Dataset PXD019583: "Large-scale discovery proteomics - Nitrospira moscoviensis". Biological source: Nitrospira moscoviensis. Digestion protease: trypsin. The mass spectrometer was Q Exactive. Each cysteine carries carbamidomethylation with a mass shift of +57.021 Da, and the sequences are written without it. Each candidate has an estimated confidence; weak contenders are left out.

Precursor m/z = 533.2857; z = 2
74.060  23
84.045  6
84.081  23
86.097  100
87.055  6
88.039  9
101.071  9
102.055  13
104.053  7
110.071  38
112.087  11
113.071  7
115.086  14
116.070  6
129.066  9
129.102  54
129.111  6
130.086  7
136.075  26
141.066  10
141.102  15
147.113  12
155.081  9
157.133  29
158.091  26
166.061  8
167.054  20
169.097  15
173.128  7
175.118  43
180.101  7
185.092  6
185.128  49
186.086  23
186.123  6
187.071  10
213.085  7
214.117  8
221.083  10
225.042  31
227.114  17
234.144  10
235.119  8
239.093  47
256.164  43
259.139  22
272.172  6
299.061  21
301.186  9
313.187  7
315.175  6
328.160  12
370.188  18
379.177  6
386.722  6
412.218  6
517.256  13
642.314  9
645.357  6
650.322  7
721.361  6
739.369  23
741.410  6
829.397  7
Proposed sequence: LAAAPSGGITHA
Posterior probability: 0.99
Modified residues: none; Elemental formula: C46H76N14O15; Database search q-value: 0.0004; Species: Nitrospira moscoviensis; Residues the ladder does not order: L1-A2, S6-I9, H11-A12
Fragment annotation: [(86.097, "immonium L/I"), (185.128, "b2"), (256.164, "b3"), (110.071, "immonium H"), (157.133, "a2"), (739.369, "y8"), (74.060, "immonium T"), (370.188, "y8 2+"), (227.114, "y2"), (328.160, "y3"), (642.314, "y7"), (214.117, "int(AAA)"), (721.361, "y8-H2O"), (412.218, "int(PSGGI)")]